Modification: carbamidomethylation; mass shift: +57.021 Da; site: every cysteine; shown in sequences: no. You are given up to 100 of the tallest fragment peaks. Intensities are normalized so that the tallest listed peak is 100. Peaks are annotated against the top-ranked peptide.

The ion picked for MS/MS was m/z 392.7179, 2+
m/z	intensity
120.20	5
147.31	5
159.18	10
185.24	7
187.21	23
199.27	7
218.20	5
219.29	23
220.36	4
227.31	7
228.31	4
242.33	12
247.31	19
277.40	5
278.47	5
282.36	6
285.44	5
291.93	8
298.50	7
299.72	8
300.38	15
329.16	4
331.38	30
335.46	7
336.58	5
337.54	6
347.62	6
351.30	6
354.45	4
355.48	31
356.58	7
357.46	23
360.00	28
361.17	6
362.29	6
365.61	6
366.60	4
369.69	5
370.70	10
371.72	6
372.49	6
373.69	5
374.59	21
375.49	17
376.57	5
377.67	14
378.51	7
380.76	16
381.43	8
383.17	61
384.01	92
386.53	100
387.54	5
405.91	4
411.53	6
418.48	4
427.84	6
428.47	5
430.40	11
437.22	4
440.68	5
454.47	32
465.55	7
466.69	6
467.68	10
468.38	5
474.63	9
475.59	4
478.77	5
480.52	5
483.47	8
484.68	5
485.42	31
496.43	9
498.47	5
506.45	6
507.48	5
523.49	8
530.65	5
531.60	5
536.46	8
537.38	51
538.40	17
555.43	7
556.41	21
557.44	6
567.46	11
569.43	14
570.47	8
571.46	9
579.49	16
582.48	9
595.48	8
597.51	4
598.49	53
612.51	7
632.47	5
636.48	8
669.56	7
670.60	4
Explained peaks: 357.46 -> y(3) +GFK[Label:13C(6)], 485.42 -> y(4) +Q, 598.49 -> y(5) +L, 669.56 -> y(6) +A, 187.21 -> b(2) +DA, 632.47 -> b(6), 159.18 -> a(2), 300.38 -> y(2) or b(3), 384.01 -> p-H2O²⁺, 120.20 -> imm. F, 670.60 -> y(6) 13C
First choice: DALQGFK[Label:13C(6)]
Match confidence: strong
Precursor error: -1.3 ppm
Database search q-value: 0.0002
Observed mass: 783.421 Da
Order not fixed by the main ion series: G5-F6

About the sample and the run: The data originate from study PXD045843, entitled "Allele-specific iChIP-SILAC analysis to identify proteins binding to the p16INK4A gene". The sample derives from Homo sapiens. The sample: strain: HCT116; material: cells; treatment: anti-FLAG immunoprecipitation (iChIP of p16INK4A locus). Enzyme: trypsin. MS/MS on LTQ Orbitrap Velos, fragmentation by CID. Fragment masses are of low resolution, good to about 0.5 m/z.